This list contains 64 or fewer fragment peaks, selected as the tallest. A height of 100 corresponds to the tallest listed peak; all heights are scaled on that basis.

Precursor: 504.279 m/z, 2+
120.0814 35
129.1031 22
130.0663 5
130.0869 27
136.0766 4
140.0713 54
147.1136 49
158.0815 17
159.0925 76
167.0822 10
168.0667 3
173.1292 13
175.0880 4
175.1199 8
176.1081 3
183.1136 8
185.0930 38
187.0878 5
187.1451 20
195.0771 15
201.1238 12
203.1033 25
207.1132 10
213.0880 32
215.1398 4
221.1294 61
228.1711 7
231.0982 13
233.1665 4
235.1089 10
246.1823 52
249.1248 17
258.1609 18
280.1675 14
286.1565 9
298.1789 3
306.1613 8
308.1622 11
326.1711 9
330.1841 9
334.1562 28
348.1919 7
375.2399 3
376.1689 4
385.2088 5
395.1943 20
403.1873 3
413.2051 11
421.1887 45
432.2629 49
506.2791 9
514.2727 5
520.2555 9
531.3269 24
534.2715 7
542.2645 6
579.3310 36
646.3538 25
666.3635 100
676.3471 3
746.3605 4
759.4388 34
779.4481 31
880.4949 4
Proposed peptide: TFLDGVISR
ID confidence: almost certain
Mods: none
Calculated monoisotopic mass: 1006.5447 Da
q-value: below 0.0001
Neutral mass: 1006.543 Da
Ion assignments: 120.0814 imm(F) | 175.1199 y(1) | 221.1294 a(2) | 249.1248 b(2) | 375.2399 y(3) | 531.3269 y(5) | 646.3538 y(6) | 759.4388 y(7)

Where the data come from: Proteins were subjected to digestion with trypsin. The spectra were recorded with HCD fragmentation.